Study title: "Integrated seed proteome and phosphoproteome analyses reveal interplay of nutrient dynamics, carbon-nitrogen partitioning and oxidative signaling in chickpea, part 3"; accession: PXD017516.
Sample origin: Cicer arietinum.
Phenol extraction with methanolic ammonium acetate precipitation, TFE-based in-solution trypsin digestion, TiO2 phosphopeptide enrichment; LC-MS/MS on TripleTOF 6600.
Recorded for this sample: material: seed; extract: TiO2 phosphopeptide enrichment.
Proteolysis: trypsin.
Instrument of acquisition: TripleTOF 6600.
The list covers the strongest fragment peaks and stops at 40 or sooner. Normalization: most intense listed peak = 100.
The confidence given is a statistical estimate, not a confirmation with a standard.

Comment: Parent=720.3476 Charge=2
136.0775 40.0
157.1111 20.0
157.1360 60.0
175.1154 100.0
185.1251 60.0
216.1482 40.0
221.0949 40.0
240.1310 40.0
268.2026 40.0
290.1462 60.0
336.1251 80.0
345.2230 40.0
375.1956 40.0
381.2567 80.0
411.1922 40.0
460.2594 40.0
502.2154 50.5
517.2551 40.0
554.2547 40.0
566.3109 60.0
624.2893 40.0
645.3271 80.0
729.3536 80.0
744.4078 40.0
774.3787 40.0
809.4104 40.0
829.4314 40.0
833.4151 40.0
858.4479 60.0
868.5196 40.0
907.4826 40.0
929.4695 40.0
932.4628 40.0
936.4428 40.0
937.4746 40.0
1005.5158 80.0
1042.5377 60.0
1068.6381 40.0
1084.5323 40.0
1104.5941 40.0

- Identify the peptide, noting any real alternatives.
  YGDVFNVQGDIGR
Match confidence: 99%

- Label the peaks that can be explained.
  136.0775 -> immonium Y, 157.1111 -> y(1)-H2O, 221.0949 -> b(2), 336.1251 -> b(3), 345.2230 -> y(3), 460.2594 -> y(4), 645.3271 -> y(6), 744.4078 -> y(7), 858.4479 -> y(8), 1005.5158 -> y(9), 1104.5941 -> y(10)

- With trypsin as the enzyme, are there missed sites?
  No site was missed.